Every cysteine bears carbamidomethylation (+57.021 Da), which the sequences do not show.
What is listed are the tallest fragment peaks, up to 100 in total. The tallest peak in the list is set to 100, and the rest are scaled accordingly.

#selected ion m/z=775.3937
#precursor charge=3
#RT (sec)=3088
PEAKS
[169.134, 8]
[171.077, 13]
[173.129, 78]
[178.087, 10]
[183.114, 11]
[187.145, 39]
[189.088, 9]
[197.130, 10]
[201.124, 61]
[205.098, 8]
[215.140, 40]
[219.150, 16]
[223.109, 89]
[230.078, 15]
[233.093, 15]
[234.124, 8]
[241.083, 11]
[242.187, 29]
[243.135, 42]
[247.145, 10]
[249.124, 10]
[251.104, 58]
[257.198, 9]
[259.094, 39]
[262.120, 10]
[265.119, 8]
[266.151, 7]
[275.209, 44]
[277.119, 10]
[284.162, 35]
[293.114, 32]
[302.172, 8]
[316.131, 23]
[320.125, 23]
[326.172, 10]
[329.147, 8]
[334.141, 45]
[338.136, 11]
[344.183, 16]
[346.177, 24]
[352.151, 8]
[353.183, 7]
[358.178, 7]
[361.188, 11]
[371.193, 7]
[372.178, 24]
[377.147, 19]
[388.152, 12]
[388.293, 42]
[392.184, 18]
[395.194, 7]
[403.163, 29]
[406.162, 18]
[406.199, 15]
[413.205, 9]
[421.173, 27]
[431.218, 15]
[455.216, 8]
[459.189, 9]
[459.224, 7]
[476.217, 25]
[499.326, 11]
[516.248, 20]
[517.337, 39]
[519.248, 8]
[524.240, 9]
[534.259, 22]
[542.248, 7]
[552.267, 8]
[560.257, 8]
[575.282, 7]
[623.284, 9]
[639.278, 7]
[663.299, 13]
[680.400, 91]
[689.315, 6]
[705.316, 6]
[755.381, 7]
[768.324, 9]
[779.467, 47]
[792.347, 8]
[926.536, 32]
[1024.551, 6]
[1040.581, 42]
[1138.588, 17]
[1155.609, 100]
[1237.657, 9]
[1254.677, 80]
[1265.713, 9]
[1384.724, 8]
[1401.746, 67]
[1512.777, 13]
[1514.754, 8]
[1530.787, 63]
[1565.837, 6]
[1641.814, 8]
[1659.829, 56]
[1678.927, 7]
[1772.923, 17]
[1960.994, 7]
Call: ISYSTLEEFVDNFVYELKK
Estimated confidence: 99%
Chemical formula: C109H162N22O34
Precursor error: -1.3 ppm
Share of listed intensity explained: 85%
Source protein: Hexokinase (HK, Q02155)
Location: 42-60
Protein's organism: Plasmodium falciparum
Order not fixed by the main ion series: I1-S2, S4-T5
Peaks accounted for: internal ST-H2O = 171.077, a_2 = 173.129, b_2-H2O = 183.114, internal TL-CO = 187.145, internal ST = 189.088, internal TL-H2O = 197.130, b_2 = 201.124, internal TL = 215.140, internal FV-CO = 219.150, internal SY-CO = 223.109, internal DN = 230.078, internal SY-H2O = 233.093, internal NF-CO = 234.124, internal EE-H2O = 241.083, internal LK = 242.187, internal LE = 243.135, internal FV = 247.145, internal EF-CO = 249.124, internal SY = 251.104, y_2-H2O = 257.198, internal EE = 259.094, internal NF = 262.120, internal YE-CO = 265.119, y_2 = 275.209, internal EF = 277.119, internal STL-H2O = 284.162, internal YE = 293.114, internal STL = 302.172, internal SYS-H2O = 320.125, internal TLE-H2O = 326.172, internal VDN = 329.147, internal YST-H2O = 334.141, internal SYS = 338.136, internal TLE = 344.183, b_3-H2O = 346.177, internal YST = 352.151, internal NFV = 361.188, internal LEE = 372.178, internal DNF = 377.147, internal EEF-H2O = 388.152, y_3 = 388.293, internal VYE = 392.184, internal EEF = 406.162, internal YEL = 406.199, internal STLE = 431.218, internal FVDN = 476.217, y_4-H2O = 499.326, y_4 = 517.337, internal LEEF = 519.248, b_5-H2O = 534.259, b_5 = 552.267, y_5 = 680.400, y_6 = 779.467, y_7 = 926.536, y_8 = 1040.581, y_9-NH3 = 1138.588, y_9 = 1155.609, y_10-NH3 = 1237.657, y_10 = 1254.677, y_11-NH3 = 1384.724, y_11 = 1401.746, y_12-H2O = 1512.777, y_12 = 1530.787, y_13-H2O = 1641.814, y_13 = 1659.829, y_14 = 1772.923, y_16 = 1960.994

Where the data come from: Origin (species): Plasmodium falciparum 3D7. Co-immunoprecipitation of HA-tagged PfMed31 from P. falciparum 3D7 parasites; bound proteins analysed by LC-MS/MS on a Q Exactive. Experimental condition: strain: 3D7; genotype: PfMed31 HA-tagged; treatment: bait: PfMed31-HA. Enzymatic digestion was performed using trypsin. Instrument = Q Exactive.